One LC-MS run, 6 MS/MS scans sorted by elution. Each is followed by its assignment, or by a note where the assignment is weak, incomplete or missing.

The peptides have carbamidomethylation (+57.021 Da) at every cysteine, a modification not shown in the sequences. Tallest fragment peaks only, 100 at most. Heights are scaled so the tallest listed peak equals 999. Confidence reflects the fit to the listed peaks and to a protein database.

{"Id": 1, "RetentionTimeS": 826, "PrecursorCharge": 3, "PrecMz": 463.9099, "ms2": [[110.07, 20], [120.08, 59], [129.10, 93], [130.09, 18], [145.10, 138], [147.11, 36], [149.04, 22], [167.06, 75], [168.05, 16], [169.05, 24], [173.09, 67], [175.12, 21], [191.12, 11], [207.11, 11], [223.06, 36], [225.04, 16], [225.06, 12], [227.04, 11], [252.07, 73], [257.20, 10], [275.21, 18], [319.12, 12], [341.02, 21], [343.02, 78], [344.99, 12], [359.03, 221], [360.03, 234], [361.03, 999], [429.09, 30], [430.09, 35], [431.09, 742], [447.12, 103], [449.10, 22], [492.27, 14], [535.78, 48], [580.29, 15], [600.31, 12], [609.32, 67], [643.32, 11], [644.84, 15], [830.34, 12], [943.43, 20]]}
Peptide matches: unassigned

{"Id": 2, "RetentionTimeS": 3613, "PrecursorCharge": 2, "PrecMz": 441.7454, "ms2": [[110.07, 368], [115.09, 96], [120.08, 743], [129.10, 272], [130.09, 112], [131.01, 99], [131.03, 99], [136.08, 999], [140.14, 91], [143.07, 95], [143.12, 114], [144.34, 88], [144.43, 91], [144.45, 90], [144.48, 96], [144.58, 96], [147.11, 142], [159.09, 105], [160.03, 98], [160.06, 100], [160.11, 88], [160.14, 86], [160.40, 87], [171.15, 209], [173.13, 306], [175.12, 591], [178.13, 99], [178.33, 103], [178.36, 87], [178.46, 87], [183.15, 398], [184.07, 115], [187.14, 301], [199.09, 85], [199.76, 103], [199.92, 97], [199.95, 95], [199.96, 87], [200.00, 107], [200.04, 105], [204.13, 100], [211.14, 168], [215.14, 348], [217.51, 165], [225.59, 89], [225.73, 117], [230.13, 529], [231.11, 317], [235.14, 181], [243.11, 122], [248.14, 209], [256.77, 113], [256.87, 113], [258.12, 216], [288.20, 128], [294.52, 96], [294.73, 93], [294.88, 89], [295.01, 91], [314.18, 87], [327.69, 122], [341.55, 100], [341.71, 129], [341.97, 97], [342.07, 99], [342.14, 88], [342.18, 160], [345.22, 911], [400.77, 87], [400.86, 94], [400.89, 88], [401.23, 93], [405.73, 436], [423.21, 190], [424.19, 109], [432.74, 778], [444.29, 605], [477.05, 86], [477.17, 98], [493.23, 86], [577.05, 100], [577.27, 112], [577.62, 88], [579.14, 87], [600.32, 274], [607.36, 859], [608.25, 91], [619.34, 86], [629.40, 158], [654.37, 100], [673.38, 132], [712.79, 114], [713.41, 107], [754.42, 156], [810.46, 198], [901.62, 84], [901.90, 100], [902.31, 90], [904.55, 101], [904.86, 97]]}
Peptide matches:
* QFYVGLR [strong]
Calculated mass: 881.4759 Da; Error: +0.4 ppm; Source protein: DNA replication licensing factor MCM3 (A0A0F7SM38); Residues: 103-109; Protein's organism: Phaffia rhodozyma
Annotation: 175.12 y1 | 288.20 y2 | 345.22 y3 | 444.29 y4 | 607.36 y5 | 754.42 y6 | 258.12 b2-H2O | 577.27 b5-H2O | 248.14 a2 | 432.74 parent-H2O²⁺ | 120.08 imm F | 136.08 imm Y

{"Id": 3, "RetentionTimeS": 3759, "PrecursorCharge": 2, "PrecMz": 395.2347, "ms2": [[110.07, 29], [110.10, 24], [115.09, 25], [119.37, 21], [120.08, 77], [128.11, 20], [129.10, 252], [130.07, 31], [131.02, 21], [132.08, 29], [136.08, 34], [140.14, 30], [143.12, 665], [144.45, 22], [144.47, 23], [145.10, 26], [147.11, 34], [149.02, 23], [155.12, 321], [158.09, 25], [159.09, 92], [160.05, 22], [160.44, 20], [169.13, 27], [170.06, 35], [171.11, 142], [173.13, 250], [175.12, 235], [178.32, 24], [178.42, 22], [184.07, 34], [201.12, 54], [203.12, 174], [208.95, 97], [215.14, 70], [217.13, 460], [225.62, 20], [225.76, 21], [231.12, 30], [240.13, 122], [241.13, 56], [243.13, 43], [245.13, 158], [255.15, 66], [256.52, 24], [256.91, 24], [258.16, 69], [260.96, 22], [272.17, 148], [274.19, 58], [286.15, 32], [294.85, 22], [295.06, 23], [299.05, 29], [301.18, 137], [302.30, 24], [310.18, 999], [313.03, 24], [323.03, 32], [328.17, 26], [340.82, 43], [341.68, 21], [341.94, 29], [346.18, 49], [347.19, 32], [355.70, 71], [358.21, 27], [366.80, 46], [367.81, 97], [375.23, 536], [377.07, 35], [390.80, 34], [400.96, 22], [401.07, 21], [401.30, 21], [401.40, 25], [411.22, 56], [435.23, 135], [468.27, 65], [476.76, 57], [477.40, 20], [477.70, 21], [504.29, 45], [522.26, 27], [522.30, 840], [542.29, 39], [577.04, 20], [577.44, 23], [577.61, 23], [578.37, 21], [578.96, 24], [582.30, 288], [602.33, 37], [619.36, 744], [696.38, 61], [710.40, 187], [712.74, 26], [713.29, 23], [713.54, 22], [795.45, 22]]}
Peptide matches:
* GLPFTVR [strong]
Calculated mass: 788.4545 Da; Error: +0.5 ppm; Source protein: Cysteine peroxiredoxin (A0A0F7SJU4); Residues: 124-130; Protein's organism: Phaffia rhodozyma
Annotation: 175.12 y1 | 274.19 y2 | 375.23 y3 | 522.30 y4 | 619.36 y5 | 310.18 y5²⁺ | 171.11 b2 | 158.09 y1-NH3 | 358.21 y3-NH3 | 504.29 y4-H2O | 602.33 y5-NH3 | 301.18 y5-H2O²⁺ | 143.12 a2 | 173.13 internal-TV-CO | 201.12 internal-TV | 217.13 internal-PF-CO | 245.13 internal-PF | 328.17 internal-PFT-H2O | 346.18 internal-PFT | 120.08 imm F

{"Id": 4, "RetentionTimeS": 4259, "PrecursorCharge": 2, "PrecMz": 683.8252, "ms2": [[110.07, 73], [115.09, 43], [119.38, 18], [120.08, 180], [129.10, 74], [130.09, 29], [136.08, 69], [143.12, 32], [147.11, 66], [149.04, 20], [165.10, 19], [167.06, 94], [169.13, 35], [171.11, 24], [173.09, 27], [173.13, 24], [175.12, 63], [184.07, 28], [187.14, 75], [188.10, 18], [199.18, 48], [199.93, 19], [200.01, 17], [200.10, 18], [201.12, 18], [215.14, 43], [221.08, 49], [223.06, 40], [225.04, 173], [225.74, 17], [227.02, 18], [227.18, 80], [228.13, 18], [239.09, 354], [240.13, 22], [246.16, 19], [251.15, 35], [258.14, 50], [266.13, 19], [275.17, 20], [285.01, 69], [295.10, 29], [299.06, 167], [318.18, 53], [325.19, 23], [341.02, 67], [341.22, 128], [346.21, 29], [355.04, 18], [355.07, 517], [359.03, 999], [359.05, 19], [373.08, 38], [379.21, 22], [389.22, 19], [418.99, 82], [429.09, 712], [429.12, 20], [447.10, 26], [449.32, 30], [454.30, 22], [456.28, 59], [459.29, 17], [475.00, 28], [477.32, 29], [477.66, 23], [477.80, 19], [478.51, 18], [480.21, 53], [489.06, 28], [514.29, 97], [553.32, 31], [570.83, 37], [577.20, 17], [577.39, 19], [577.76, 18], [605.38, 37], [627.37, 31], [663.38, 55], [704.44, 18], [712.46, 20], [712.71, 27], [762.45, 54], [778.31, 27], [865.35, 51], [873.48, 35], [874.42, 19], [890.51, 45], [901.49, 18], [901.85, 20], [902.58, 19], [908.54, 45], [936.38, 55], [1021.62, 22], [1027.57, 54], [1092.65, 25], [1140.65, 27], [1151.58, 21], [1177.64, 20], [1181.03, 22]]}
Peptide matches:
* LGFLASGMDDQGR [weak]
Annotation: 175.12 y1 | 778.31 y7 | 865.35 y8 | 936.38 y9 | 171.11 b2 | 318.18 b3 | 874.42 b9-H2O | 143.12 a2 | 120.08 imm F

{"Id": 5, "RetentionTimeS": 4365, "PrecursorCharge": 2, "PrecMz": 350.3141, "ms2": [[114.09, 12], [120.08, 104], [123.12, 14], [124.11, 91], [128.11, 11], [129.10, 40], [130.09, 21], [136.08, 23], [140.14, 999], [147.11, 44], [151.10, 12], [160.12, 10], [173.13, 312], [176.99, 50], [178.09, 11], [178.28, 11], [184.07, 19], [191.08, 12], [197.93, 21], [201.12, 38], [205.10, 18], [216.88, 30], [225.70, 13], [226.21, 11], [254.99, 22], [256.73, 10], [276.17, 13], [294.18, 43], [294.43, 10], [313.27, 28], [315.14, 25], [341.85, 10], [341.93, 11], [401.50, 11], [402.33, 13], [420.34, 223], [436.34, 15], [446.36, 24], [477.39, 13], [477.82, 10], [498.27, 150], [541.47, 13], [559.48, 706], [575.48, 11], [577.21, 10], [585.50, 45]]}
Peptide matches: no reliable match

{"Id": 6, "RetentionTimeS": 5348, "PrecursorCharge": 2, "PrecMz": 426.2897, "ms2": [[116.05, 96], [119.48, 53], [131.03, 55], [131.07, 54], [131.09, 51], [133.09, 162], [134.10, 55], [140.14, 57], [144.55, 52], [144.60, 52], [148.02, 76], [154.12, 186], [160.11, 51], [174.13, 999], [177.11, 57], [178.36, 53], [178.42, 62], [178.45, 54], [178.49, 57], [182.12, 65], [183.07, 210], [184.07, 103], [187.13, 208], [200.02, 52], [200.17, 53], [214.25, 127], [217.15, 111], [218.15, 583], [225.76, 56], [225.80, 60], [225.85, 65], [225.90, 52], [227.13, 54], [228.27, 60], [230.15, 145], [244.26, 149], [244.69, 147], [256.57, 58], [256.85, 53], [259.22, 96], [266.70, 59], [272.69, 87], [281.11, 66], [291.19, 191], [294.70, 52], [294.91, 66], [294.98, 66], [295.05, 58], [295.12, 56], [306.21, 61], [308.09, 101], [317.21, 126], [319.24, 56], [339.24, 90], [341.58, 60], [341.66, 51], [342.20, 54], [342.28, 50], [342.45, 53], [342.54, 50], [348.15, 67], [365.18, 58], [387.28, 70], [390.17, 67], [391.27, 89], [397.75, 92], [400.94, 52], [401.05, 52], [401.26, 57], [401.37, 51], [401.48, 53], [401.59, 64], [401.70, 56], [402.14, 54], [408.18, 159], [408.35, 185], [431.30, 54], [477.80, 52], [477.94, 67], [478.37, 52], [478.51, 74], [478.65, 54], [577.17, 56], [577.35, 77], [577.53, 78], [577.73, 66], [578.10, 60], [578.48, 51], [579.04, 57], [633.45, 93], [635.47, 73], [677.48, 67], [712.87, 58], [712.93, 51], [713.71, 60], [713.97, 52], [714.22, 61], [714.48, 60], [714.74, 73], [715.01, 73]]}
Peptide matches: unknown

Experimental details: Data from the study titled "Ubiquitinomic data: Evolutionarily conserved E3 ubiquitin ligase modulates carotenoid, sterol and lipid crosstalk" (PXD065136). The sample comes from Phaffia rhodozyma. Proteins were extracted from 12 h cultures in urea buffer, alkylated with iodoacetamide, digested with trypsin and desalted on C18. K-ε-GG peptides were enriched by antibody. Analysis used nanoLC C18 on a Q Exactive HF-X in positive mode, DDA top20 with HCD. Recorded for this sample: strain: CBS 6938; material: cells; time: 12 h culture; extract: K-ε-GG ubiquitin remnant peptide enrichment. Proteins were cut into peptides with trypsin. Note that the data were acquired on Q Exactive HF-X with HCD fragmentation.